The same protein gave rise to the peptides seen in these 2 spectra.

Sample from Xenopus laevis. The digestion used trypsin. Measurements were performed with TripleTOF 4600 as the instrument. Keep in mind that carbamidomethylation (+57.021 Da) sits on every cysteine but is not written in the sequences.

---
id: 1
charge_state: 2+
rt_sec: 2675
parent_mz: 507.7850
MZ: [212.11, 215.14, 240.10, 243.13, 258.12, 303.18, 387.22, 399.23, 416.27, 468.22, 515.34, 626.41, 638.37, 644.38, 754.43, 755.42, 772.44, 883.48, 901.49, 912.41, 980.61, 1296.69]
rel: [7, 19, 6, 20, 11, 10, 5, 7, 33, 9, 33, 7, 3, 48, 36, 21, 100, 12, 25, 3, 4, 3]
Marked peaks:
| m/z | ion |
|---|---|
| 215.14 | a2 |
| 303.18 | y2 |
| 416.27 | y3 |
| 515.34 | y4 |
| 644.38 | y5 |
| 754.43 | y6-18 |
| 755.42 | y6-17 |
| 772.44 | y6 |
| 883.48 | y7-18 |
| 901.49 | y7 |
Proposed sequence: LEQEVLQR
ID confidence: near certain, 99%
Could also be: none found

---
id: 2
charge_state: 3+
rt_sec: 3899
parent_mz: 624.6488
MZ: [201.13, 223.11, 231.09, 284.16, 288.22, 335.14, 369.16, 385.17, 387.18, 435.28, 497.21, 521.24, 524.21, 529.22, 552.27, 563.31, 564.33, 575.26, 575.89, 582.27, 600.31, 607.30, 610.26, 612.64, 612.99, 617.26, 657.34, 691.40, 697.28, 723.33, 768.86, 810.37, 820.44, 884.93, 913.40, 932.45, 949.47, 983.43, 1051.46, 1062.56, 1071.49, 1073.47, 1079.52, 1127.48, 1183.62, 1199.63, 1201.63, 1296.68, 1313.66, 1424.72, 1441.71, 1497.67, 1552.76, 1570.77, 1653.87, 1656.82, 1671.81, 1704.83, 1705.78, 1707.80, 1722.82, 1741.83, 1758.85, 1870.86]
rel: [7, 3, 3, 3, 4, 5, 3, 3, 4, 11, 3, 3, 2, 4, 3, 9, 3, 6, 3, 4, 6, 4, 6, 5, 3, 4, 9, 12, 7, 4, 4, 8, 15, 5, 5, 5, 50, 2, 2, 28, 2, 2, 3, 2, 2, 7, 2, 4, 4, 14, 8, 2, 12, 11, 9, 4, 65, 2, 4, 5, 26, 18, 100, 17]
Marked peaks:
| m/z | ion |
|---|---|
| 201.13 | b2 |
| 284.16 | b3-18 |
| 435.28 | y3 |
| 582.27 | b10-18^2 |
| 600.31 | y9^2 |
| 657.34 | y10^2 |
| 691.40 | y5 |
| 810.37 | b7 |
| 820.44 | y6 |
| 932.45 | y7-17 |
| 949.47 | y7 |
| 1062.56 | y8 |
| 1199.63 | y9 |
| 1313.66 | y10 |
| 1424.72 | y11-17 |
| 1441.71 | y11 |
| 1552.76 | y12-18 |
| 1570.77 | y12 |
| 1671.81 | y13 |
| 1741.83 | y14-17 |
| 1758.85 | y14 |
Proposed sequence: ISTEQNHIEEQQFIR
ID confidence: near certain, 99%
Could also be: none found

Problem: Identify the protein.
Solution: Small ribosomal subunit protein mS26 (mrps26.L, Q6NTU1).

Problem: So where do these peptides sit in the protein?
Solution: LEQEVLQR (125-132), ISTEQNHIEEQQFIR (136-150).

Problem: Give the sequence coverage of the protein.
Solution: In residues: 23 of 204, or 11%.